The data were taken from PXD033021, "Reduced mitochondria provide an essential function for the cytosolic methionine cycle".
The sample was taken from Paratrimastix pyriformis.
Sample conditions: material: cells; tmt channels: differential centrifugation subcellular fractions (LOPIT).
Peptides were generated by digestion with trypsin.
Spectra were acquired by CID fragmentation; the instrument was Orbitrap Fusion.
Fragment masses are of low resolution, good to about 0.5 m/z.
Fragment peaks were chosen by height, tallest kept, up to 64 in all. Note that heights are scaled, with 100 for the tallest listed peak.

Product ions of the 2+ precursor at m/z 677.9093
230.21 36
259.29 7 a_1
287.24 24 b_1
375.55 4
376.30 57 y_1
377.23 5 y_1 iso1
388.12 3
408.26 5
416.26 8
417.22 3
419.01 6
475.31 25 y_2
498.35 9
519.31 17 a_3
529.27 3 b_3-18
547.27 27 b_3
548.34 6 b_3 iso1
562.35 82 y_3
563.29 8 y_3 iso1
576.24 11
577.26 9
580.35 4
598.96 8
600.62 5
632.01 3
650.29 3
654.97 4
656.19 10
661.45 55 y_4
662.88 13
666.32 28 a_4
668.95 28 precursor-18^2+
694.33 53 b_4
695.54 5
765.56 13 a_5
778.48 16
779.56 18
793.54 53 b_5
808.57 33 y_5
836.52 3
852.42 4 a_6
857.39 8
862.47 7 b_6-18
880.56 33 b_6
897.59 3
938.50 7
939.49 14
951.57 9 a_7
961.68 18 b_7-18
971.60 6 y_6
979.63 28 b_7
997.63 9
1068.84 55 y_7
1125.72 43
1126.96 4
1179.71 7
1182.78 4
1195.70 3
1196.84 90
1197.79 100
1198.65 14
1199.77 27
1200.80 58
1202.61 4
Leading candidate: [+229.1629]-GPYFVSVK[+229.1629]
Reliability: 99%
Could also be: none
Chemical formula: C60[13C]8H105N11[15N]2O15; Calculated monoisotopic mass: 1353.8062 Da; Precursor error: -1.6 ppm; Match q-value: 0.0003; From protein: Tenascin (PAPYR_951, A0ABQ8UT77); Residues: 1742-1749; Measured neutral mass: 1353.804 Da; Residues whose order the peaks leave open: none